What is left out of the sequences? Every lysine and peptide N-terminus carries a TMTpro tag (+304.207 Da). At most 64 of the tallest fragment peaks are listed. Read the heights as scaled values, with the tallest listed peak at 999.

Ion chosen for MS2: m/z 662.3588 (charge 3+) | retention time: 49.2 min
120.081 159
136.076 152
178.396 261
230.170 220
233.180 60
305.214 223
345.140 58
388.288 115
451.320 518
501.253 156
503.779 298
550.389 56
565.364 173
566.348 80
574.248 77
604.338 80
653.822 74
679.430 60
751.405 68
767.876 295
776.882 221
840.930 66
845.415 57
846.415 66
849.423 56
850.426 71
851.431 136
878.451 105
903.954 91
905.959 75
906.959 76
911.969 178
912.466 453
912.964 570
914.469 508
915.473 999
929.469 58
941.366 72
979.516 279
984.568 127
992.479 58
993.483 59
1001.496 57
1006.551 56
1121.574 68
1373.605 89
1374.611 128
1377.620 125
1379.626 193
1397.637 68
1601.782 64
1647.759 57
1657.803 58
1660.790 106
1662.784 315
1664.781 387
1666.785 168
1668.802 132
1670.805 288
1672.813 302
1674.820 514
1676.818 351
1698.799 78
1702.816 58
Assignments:
451.32,y1
566.35,y2
679.43,y3
984.57,y6
1121.57,y7
604.34,b4
751.41,b5
1001.50,b7
120.08,immonium F
136.08,immonium Y
305.21,cleaved tag
Putative IDs:
1. GGANFLDYAAIDK and a sodium ion in place of a proton (+21.982 Da), position not fixed by the fragments [40%]
2. other [60%]
Observed mass: 1984.055 Da

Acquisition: Material from Saccharomyces cerevisiae was analysed. The sample: strain: W303; material: cells; genotype: wild type; medium: YEPD (yeast extract, peptone, glucose); method: TMT isobaric labelling. The proteins were cleaved with trypsin. The experiment used HCD for fragmentation.